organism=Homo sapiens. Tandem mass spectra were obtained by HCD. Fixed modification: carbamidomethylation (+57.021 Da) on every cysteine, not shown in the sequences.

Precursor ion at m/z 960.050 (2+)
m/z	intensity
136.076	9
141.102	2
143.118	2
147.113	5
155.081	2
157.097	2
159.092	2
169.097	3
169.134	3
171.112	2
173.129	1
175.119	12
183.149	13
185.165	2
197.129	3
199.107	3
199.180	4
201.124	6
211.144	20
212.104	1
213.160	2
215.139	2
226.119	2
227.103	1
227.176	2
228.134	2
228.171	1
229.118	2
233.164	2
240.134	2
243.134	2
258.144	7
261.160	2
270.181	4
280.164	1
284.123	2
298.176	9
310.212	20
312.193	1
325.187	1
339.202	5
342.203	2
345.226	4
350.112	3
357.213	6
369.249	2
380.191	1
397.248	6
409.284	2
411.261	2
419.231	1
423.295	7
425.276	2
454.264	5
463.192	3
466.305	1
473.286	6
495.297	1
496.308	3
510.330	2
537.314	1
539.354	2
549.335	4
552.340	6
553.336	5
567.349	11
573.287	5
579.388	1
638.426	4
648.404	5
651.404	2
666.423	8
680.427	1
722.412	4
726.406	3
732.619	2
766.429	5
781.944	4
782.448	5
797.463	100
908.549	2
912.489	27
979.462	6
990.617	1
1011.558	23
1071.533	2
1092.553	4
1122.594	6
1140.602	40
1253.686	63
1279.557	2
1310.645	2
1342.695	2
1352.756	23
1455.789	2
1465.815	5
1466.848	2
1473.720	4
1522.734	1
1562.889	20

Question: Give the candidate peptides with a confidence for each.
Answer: (+43.01)-LLSPLVLEVDPNIQAVR (confidence 0.99)

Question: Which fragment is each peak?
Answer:
y1 +R	175.119
y3 +AV	345.226
y4 +Q	473.286
y7 +PNI	797.463
y8 +D	912.489
y9 +V	1011.558
y10 +E	1140.602
y11 +L	1253.686
y12 +V	1352.756
y14 +PL	1562.889
y14^2	781.944
b1 +(+43.01)-L	157.097
b2 +L	270.181
b3 +S	357.213
b4 +P	454.264
b5 +L	567.349
b6 +V	666.423
b8 +LE	908.549
y10-18	1122.594
b3-18	339.202
b5-18	549.335
b6-18	648.404
a5	539.354
a6	638.426
int(AV-28)	143.118
int(AV)	171.112
int(LS-28)	173.129
int(PL-28)	183.149
int(LV-28)	185.165
int(LS)	201.124
int(PL)	211.144
int(PN)	212.104
int(LV)	213.160
int(LE-28)	215.139
int(NI)	228.134
int(EV)	229.118
int(LE)	243.134
int(LSP-18)	280.164
int(LSP)	298.176
int(PLV)	310.212
int(PNI)	325.187
int(VLE)	342.203
int(LSPL)	411.261
int(PLVL)	423.295
int(PLVLE)	552.340
int(PLVLEV)	651.404
y14^2+i	782.448

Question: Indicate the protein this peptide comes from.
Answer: Keratin, type II cytoskeletal 8 (KRT8, P05787), residues 72 to 88.

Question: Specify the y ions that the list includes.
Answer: y1, y3, y4, y7, y8, y9, y10, y11, y12 and y14.

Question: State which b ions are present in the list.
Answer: b1, b2, b3, b4, b5, b6 and b8.

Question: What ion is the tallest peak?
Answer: The signal at m/z 797.463 corresponds to y7, namely the last 7 residues (PNIQAVR), charge 1+.